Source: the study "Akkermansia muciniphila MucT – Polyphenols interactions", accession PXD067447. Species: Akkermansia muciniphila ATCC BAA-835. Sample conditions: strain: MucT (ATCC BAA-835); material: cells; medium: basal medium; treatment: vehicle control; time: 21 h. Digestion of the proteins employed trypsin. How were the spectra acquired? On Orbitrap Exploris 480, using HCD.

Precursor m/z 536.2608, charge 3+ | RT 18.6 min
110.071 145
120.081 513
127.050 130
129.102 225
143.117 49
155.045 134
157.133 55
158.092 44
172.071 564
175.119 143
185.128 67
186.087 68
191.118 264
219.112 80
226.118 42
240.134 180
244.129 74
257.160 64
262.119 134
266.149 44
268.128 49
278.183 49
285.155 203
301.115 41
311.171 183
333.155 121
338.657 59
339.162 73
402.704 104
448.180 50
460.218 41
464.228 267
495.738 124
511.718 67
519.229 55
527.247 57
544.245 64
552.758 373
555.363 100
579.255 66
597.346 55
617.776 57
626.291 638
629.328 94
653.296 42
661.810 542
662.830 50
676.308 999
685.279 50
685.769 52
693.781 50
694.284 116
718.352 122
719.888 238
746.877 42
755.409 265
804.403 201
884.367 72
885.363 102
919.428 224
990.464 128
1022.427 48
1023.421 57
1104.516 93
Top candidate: GNLAFNADKPDGTMR
Estimated probability: 0.99
Calculated monoisotopic mass: 1605.7569 Da
Intensity explained: 72%
Cleavages seen: 11 of 14
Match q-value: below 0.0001
Protein match: GDP-L-fucose synthase (fcl, B2URI8)
Protein positions: 309-323
Taxon: Akkermansia muciniphila
Observed mass: 1605.761 Da
Explained peaks: 120.081 = imm. F, 155.045 = b2-NH3+, 157.133 = int LA-CO, 158.092 = y1-NH3+, 172.071 = b2+, 175.119 = y1+, 185.128 = int LA, 186.087 = int NA, 191.118 = int AF-CO, 219.112 = int AF, 244.129 = int DK, 257.160 = a3+, 262.119 = int FN, 268.128 = b3-NH3+, 285.155 = b3+, 301.115 = int NAD, 333.155 = int AFN, 338.657 = y6++, 339.162 = b4-NH3+, 402.704 = y7++, 448.180 = int FNAD, 460.218 = y8++, 464.228 = y4+, 495.738 = y9++, 544.245 = y10-NH3++, 552.758 = y10++, 579.255 = y5+, 617.776 = y11-NH3++, 626.291 = y11++, 653.296 = y12-NH3++, 661.810 = y12++, 676.308 = y6+, 718.352 = y13++, 804.403 = y7+, 919.428 = y8+, 990.464 = y9+, 1104.516 = y10+